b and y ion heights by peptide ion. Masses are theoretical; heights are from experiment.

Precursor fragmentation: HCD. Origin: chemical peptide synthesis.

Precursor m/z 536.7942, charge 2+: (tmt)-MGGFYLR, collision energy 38
[175.119,94] (y1)
[288.203,6] (y2)
[361.211,14] (b1)
[418.232,6] (b2)
[451.266,3] (y3)
[475.254,28] (b3)
[598.335,2] (y4)
[622.322,100] (b4)
[655.356,4] (y5)
[712.378,28] (y6)
[785.385,70] (b5)
[898.469,17] (b6)

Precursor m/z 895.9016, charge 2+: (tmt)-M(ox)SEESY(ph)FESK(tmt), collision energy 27
[376.276,64] (y1)
[377.206,60] (b1)
[463.308,100] (y2)
[464.238,17] (b2)
[592.350,17] (y3)
[593.280,49] (b3)
[722.323,38] (b4)
[739.419,23] (y4)
[809.355,11] (b5)
[982.448,8] (y5)
[1052.385,8] (b6)
[1069.480,43] (y6)
[1198.523,12] (y7)
[1199.453,6] (b7)
[1327.566,9] (y8)
[1328.495,29] (b8)
[1414.598,37] (y9)

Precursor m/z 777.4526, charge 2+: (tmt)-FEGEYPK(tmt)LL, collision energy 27
[377.239,29] (b1)
[506.281,40] (b2)
[563.303,4] (b3)
[602.444,2] (y3)
[655.363,46] (b7 2+)
[692.345,33] (b4)
[699.497,46] (y4)
[711.905,100] (b8 2+)
[855.409,35] (b5)
[862.560,25] (y5)
[991.603,3] (y6)
[1048.624,23] (y7)
[1177.667,13] (y8)

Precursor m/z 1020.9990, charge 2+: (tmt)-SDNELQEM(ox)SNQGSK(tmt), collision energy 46
[317.202,24] (b1)
[376.276,41] (y1)
[432.229,93] (b2)
[463.308,20] (y2)
[520.329,38] (y3)
[546.272,41] (b3)
[648.388,11] (y4)
[675.315,100] (b4)
[762.431,17] (y5)
[788.399,43] (b5)
[849.463,15] (y6)
[916.457,33] (b6)
[1045.500,14] (b7)

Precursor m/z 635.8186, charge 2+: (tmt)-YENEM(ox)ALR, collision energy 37
[175.119,94] (y1)
[288.203,7] (y2)
[359.240,14] (y3)
[393.234,22] (b1)
[506.276,4] (y4)
[522.276,28] (b2)
[635.318,19] (y5)
[636.319,100] (b3)
[749.361,5] (y6)
[765.362,60] (b4)
[878.404,5] (y7)
[912.397,11] (b5)
[983.434,14] (b6)
[1096.518,5] (b7)

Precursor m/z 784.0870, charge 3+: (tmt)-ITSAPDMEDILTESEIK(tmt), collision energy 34
[343.254,11] (b1)
[376.276,95] (y1)
[444.302,7] (b2)
[489.360,82] (y2)
[531.334,7] (b3)
[602.371,95] (b4)
[618.402,29] (y3)
[705.434,66] (y4)
[814.451,55] (b6)
[834.477,36] (y5)
[935.525,54] (y6)
[945.491,16] (b7)
[1048.609,20] (y7)
[1074.534,16] (b8)
[1189.561,100] (b9)
[1302.645,21] (b10)
[1415.729,9] (b11)

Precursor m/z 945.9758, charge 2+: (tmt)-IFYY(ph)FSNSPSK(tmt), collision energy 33
[343.254,100] (b1)
[376.276,48] (y1)
[463.308,6] (y2)
[490.323,57] (b2)
[560.361,82] (y3)
[647.393,35] (y4)
[653.386,26] (b3)
[761.435,15] (y5)
[848.468,20] (y6)
[896.416,20] (b4)
[995.536,20] (y7)
[1043.484,6] (b5)
[1130.516,3] (b6)
[1238.566,6] (y8)
[1244.559,9] (b7)
[1331.591,7] (b8)
[1401.629,12] (y9)
[1548.697,16] (y10)